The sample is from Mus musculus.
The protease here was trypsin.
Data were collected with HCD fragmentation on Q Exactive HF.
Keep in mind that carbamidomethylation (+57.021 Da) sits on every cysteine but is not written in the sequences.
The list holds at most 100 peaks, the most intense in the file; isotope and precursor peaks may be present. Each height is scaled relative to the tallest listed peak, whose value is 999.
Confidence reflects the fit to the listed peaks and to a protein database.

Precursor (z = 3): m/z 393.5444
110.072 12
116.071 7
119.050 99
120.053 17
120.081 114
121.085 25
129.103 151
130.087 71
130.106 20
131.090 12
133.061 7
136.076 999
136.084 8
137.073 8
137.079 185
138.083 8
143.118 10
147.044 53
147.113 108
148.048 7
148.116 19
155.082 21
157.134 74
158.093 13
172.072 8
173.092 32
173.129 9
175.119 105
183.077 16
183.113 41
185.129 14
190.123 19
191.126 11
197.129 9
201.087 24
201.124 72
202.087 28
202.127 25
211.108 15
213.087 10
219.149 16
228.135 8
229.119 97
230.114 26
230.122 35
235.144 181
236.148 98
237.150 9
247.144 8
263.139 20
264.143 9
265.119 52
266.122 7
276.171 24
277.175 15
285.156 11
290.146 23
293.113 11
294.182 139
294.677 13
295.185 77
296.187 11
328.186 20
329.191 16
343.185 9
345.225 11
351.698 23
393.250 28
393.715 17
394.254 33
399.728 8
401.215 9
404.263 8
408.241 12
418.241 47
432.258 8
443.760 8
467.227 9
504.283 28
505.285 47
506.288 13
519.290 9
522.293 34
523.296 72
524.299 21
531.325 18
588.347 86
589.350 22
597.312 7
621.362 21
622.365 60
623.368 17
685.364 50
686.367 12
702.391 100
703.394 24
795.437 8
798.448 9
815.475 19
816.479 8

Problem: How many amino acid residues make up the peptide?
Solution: 10 residues.

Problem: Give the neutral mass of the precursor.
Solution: (m/z − 1.00728) × 3 = 1177.611 Da.

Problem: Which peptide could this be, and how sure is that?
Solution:
1. YEALNGLKDR (very high, 99%)

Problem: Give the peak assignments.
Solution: immonium Y = 136.076 | immonium Y iso1 = 137.079 | immonium Y iso2 = 138.083 | int. AL-CO = 157.134 | y1-NH3 = 158.093 | int. NG = 172.072 | int. EA-CO = 173.092 | y1 = 175.119 | int. EA-H2O = 183.077 | int. AL = 185.129 | int. EA = 201.087 | int. LN = 228.135 | a2 = 265.119 | a2 iso1 = 266.122 | int. LNG = 285.156 | y2 = 290.146 | b2 = 293.113 | y5++ = 294.677 | y6-NH3++ = 343.185 | y6++ = 351.698 | y7-NH3++ = 399.728 | y3-NH3 = 401.215 | y7++ = 408.241 | y3 = 418.241 | y8++ = 443.760 | y4 = 531.325 | y5 = 588.347 | y5 iso1 = 589.350 | y6-NH3 = 685.364 | y6-NH3 iso1 = 686.367 | y6 = 702.391 | y6 iso1 = 703.394 | y7-NH3 = 798.448 | y7 = 815.475 | y7 iso1 = 816.479

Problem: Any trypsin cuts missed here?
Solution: 1 altogether: after K8.